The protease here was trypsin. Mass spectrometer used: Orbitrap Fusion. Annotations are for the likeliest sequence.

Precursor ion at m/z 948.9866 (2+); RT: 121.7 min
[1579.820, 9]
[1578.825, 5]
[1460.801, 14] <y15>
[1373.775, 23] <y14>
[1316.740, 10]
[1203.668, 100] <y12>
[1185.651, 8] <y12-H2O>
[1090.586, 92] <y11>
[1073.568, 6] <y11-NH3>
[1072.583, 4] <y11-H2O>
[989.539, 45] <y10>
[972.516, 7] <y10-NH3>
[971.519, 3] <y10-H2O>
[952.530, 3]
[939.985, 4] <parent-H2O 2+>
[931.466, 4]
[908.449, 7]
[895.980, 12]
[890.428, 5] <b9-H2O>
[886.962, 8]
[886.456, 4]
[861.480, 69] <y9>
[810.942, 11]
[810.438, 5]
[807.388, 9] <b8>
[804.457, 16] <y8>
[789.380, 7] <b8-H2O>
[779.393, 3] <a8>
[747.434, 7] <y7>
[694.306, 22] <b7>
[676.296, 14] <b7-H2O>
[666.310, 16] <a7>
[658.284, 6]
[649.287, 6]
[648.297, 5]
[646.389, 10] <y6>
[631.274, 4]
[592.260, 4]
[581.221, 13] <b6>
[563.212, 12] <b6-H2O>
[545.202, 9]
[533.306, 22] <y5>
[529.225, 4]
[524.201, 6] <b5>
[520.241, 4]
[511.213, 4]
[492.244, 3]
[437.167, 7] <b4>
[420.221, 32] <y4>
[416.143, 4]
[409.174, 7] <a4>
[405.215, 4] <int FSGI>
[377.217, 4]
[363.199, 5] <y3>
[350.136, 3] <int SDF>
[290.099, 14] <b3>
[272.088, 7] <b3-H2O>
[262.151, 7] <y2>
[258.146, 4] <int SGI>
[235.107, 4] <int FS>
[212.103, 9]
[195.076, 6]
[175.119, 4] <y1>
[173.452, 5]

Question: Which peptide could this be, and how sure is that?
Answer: SSDFSGILTQGGTILGTSR
Probability correct: 99%
Lower-ranked matches: none in contention

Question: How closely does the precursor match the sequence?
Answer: m/z (calc) = 948.9867; error = -0.1 ppm.

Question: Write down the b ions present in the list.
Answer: b3, b4, b5, b6, b7 and b8.

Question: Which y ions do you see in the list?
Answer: y1, y2, y3, y4, y5, y6, y7, y8, y9, y10, y11, y12, y14 and y15.